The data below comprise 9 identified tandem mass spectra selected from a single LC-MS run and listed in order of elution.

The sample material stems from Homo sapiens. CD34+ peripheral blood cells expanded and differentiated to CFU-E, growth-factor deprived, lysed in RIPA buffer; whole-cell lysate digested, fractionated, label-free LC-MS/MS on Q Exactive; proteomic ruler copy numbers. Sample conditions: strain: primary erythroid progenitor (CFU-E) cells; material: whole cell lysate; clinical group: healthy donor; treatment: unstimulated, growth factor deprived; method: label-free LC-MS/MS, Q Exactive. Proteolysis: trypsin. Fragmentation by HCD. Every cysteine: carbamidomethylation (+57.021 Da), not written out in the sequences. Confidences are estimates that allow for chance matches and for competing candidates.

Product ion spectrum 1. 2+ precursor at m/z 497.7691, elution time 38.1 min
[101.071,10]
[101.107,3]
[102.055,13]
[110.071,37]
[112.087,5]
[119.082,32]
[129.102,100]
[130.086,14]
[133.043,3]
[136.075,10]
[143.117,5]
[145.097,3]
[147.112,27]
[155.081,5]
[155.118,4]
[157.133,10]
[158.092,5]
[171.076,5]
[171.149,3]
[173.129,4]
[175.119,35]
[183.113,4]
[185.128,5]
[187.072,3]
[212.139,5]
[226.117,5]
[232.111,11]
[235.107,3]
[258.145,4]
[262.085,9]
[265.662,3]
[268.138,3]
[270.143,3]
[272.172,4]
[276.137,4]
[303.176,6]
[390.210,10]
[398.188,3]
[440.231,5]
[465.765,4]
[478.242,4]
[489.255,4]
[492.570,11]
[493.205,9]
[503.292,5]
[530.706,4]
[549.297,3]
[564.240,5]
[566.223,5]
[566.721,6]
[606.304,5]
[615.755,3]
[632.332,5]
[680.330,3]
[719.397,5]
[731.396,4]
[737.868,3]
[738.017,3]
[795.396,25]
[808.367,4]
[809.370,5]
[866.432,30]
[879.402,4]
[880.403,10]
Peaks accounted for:
imm Q	101.071
a1	101.107
imm E	102.055
imm R-NH3	112.087
imm Y	136.075
y1-NH3	158.092
y1	175.119
b2-NH3	183.113
y2	303.176
y3	390.210
prec-NH3++	489.255
y4	503.292
y5	632.332
y6	795.396
y7	866.432
Possible identities:
1. KAYELSQR - 0.99
Monoisotopic mass: 993.5243 Da
Precursor mass error: -0.7 ppm
Bond coverage: 7 of 7
Species: Homo sapiens

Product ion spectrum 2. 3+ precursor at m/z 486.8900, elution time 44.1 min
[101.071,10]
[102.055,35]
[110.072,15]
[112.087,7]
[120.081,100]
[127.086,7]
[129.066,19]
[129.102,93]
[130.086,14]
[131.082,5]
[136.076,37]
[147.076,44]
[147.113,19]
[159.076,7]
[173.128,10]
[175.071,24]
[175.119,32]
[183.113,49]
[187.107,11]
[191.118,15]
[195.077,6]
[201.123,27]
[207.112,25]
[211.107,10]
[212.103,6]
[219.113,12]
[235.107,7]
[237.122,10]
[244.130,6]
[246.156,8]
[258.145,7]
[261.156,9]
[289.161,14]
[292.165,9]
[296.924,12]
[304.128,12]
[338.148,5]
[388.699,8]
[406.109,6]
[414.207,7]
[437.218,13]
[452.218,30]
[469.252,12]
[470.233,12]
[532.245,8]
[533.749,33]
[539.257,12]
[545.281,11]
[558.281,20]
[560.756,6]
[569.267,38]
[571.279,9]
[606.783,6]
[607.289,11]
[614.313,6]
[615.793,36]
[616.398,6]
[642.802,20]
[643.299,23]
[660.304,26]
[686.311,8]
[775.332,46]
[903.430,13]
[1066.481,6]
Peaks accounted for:
imm Q	101.071
imm E	102.055
imm R-NH3	112.087
imm F	120.081
imm Y	136.076
a2	147.076
b2	175.071
y1	175.119
internal FA-CO	191.118
internal SF-CO	207.112
internal FA	219.113
internal SF	235.107
internal KD	244.130
y2	289.161
internal YK	292.165
b3-H2O	304.128
y7++	452.218
y4	532.245
y8++	533.749
y9-NH3++	560.756
y9++	569.267
y10++	642.802
y10++ iso1	643.299
y5	660.304
y11++	686.311
y6	775.332
y7	903.430
y8	1066.481
Possible identities:
1. SSFAYKDQNENR - 0.99
Monoisotopic mass: 1457.6535 Da
Precursor mass error: -3.7 ppm
Bond coverage: 10 of 11
Species: Homo sapiens

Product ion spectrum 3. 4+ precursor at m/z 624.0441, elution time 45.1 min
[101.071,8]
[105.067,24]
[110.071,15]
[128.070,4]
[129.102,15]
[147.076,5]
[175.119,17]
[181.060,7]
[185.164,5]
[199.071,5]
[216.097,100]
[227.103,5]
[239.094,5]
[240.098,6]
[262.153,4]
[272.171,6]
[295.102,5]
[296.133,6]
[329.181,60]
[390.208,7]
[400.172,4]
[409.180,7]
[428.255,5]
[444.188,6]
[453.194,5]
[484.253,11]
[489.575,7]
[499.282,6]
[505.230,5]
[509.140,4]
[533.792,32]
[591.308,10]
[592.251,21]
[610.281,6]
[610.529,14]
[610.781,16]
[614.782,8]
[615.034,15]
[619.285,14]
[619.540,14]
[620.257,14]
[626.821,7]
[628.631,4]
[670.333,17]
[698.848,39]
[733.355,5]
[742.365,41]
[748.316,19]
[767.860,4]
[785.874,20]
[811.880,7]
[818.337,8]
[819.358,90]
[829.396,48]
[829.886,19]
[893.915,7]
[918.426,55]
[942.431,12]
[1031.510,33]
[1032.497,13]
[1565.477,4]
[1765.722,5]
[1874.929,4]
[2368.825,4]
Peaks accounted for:
a1	101.071
imm H	110.071
y1	175.119
internal GSA	216.097
b2-NH3	240.098
y2	272.171
b5-H2O++	296.133
b7-H2O++	409.180
b8-NH3++	453.194
y8++	484.253
y9++	533.792
y10++	591.308
b5-NH3	592.251
prec-H2O++++	619.285
prec-NH3++++	619.540
y11++	626.821
y18+++	628.631
y12++	670.333
y13++	698.848
y14-H2O++	733.355
y14++	742.365
y15++	785.874
b7-NH3	818.337
y16++	829.396
y17++	893.915
y18++	942.431
Possible identities:
1. QQQHSPESSSGSADVHSVSERPR with an M+1 precursor - 0.90
Monoisotopic mass: 2491.1436 Da
Bond coverage: 13 of 22
Species: Homo sapiens

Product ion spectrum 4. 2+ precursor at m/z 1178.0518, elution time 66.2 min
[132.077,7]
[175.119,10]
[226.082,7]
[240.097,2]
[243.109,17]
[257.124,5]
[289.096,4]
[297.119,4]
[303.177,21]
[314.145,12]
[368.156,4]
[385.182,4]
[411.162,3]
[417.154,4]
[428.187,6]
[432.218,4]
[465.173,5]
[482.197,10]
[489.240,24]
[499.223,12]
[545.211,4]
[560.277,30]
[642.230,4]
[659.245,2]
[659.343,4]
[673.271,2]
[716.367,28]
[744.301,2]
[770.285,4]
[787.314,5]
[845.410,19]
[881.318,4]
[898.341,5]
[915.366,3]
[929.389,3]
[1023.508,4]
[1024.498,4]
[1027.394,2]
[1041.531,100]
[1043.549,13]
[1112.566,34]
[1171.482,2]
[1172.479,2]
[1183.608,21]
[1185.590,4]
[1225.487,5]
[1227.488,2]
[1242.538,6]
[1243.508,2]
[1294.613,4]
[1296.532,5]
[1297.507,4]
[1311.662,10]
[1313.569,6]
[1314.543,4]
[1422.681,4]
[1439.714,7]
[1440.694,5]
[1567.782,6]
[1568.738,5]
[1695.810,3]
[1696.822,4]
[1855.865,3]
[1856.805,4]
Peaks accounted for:
y1	175.119
b2-NH3	226.082
b2	243.109
internal QQ	257.124
internal CQ	289.096
b3-NH3	297.119
y2	303.177
b3	314.145
internal QQQ	385.182
b4-NH3	411.162
internal CQQ	417.154
b4	428.187
y3	432.218
b5-NH3	482.197
y4	489.240
b5	499.223
internal CQQQ	545.211
y5	560.277
b6-NH3	642.230
y6	659.343
y7	716.367
b7-NH3	770.285
b7	787.314
y8	845.410
b8-NH3	898.341
b8	915.366
y10-NH3	1024.498
y10	1041.531
y11	1112.566
b10	1171.482
b10 iso1	1172.479
y12	1183.608
b11-NH3	1225.487
b11	1242.538
b12-NH3	1296.532
y13	1311.662
b12	1313.569
y14-NH3	1422.681
y14	1439.714
y15	1567.782
y17	1855.865
Possible identities:
1. NQANACQQQQAAPVEGVAGEQR with an M+1 precursor - 0.90
Monoisotopic mass: 2353.0829 Da
Bond coverage: 18 of 21
Species: Homo sapiens

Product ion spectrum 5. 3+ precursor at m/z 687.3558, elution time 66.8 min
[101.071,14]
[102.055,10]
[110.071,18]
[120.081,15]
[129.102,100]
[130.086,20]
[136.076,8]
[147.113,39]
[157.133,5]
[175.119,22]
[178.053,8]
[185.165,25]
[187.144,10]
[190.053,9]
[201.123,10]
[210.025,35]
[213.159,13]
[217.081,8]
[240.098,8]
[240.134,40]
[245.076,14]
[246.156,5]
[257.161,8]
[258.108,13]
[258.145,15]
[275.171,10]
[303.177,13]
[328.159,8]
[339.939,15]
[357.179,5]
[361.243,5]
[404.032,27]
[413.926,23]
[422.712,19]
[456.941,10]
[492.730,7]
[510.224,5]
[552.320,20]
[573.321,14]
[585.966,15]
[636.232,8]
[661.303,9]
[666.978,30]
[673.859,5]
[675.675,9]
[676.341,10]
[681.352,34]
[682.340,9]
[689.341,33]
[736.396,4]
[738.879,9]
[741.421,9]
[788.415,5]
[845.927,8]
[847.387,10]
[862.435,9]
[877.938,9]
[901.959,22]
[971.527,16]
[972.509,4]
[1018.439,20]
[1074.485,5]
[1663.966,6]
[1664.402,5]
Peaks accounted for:
imm Q	101.071
a1	102.055
y1-H2O	129.102
y1-NH3	130.086
y1	147.113
b2-H2O	240.134
b2	258.145
internal NNV	328.159
internal VEQ	357.179
y3	361.243
y9++	552.320
y11++	673.859
prec-H2O+++	681.352
y15++	901.959
Possible identities:
1. EKNNVEQDLKEKEDTIK - 0.90
Monoisotopic mass: 2059.0433 Da
Precursor mass error: +1.1 ppm
Bond coverage: 5 of 16
Species: Homo sapiens

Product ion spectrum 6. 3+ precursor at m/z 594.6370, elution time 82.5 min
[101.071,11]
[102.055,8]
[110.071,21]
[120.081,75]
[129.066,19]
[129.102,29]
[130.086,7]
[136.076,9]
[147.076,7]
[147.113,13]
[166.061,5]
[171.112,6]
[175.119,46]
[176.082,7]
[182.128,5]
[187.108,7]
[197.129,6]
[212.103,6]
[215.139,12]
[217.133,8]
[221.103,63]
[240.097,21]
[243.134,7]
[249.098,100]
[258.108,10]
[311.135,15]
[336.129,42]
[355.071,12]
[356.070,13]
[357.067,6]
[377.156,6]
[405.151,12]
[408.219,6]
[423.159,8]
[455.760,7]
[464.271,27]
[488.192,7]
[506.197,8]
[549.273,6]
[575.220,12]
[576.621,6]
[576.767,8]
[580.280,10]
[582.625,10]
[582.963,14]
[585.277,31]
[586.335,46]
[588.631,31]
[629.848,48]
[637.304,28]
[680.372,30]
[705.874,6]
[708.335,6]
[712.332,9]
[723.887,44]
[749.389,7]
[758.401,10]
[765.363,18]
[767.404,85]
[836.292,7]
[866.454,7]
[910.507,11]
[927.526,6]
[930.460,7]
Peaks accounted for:
imm Q	101.071
imm H	110.071
imm F	120.081
y1	175.119
a2	221.103
b2	249.098
b3	336.129
b4-H2O	405.151
b4	423.159
y8-NH3++	455.760
y8++	464.271
b5-H2O	506.197
y10++	586.335
prec-H2O+++	588.631
y11++	629.848
y12++	680.372
y13++	723.887
y14-H2O++	758.401
y14++	767.404
y8-NH3	910.507
Possible identities:
1. (-17.03)-QHSSTSPFPTSTPLRR - 0.90
Monoisotopic mass: 1780.8856 Da
Precursor mass error: +2.0 ppm
Bond coverage: 7 of 15
Species: Homo sapiens

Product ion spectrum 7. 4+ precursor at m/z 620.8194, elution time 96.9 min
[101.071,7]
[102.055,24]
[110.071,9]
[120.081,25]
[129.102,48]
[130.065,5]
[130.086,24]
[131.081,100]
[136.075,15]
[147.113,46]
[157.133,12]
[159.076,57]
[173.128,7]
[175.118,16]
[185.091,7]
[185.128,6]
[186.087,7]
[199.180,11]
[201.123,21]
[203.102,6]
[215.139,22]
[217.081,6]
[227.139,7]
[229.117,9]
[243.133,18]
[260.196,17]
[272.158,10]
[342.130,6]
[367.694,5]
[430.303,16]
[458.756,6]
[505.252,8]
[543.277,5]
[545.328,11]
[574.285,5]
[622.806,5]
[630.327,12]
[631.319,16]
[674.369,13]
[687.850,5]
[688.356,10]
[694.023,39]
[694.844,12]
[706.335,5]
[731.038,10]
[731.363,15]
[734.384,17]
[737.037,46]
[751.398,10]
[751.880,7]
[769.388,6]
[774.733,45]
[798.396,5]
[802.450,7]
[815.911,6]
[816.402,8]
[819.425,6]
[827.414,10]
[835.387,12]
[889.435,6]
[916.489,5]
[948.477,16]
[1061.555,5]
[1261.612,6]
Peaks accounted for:
imm E	102.055
y1-H2O	129.102
y1-NH3	130.086
a2	131.081
imm Y	136.075
y1	147.113
internal AL-CO	157.133
b2	159.076
internal LS-CO	173.128
internal AL	185.128
internal LS	201.123
internal LE-CO	215.139
internal ES	217.081
internal LE	243.133
y2	260.196
b3	272.158
y4	430.303
y8++	458.756
y5	545.328
y11-NH3++	622.806
y11++	631.319
y6	674.369
y12++	687.850
y18+++	694.023
y19+++	737.037
y20+++	774.733
y21+++	798.396
y11	1261.612
Possible identities:
1. SALESGRYELLSEENKEN(+0.98)GIIK - 0.99
Monoisotopic mass: 2479.2442 Da
Precursor mass error: +1.7 ppm
Bond coverage: 12 of 21
Species: Homo sapiens

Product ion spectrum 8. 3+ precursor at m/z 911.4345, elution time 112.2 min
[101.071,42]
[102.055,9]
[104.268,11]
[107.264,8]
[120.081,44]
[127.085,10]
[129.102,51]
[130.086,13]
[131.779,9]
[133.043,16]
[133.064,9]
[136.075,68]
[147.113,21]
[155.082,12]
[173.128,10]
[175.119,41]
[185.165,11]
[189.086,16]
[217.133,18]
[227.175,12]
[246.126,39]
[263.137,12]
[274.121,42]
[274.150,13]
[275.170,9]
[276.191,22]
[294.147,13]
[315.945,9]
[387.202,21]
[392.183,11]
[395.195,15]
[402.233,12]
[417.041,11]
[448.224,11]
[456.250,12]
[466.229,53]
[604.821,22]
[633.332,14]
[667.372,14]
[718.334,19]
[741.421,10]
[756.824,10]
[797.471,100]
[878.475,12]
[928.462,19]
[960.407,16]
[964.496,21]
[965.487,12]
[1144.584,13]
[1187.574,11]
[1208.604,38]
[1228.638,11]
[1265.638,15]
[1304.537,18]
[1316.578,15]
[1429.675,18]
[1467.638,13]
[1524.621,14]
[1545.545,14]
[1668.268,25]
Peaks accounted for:
imm Q	101.071
imm E	102.055
imm F	120.081
y1-H2O	129.102
y1-NH3	130.086
imm C(cam)	133.043
imm Y	136.075
y1	147.113
b2	189.086
y2	294.147
y3	395.195
y4-CH4SO	402.233
y4-H2O	448.224
y4	466.229
y11++	604.821
y12++	633.332
b7	718.334
b9	928.462
y9	964.496
y12	1265.638
b13	1467.638
Possible identities:
1. TSQKGESPLTDCYGPFSGQLIATM(+15.99)K - 0.90
Monoisotopic mass: 2731.2833 Da
Precursor mass error: -0.6 ppm
Bond coverage: 10 of 24
Species: Homo sapiens

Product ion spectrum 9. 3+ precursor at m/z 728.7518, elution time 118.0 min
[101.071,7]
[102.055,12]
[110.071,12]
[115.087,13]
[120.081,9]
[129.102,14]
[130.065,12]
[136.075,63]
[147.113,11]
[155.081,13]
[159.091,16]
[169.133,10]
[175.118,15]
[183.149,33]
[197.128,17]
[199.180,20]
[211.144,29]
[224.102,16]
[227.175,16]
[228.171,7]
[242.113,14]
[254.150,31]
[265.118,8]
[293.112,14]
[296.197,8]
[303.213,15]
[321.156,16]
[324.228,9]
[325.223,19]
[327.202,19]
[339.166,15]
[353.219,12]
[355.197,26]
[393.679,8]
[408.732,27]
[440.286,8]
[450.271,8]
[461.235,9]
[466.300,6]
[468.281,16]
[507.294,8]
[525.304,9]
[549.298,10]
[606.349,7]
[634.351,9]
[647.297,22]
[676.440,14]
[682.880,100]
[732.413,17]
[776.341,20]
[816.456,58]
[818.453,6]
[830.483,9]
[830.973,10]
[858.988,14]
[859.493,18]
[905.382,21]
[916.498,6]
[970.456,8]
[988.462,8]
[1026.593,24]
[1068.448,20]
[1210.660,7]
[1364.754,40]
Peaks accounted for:
imm E	102.055
y1	175.118
b3-H2O	224.102
b3	242.113
internal GPV	254.150
internal PVV	296.197
y2	303.213
internal PLL	324.228
a4	327.202
internal PGPS	339.166
internal GPVV	353.219
b4	355.197
y7++	408.732
a5	440.286
b5-H2O	450.271
b5	468.281
b6-H2O	507.294
b6	525.304
internal PGPSPI	549.298
y12++	634.351
y13++	682.880
y14++	732.413
y7	816.456
y17++	858.988
y17++ iso1	859.493
y9	1026.593
y13	1364.754
Possible identities:
1. GSPLLGPVVPGPSPIPSVTEKR - 0.99
Monoisotopic mass: 2183.2314 Da
Precursor mass error: +1.0 ppm
Bond coverage: 11 of 21
Species: Homo sapiens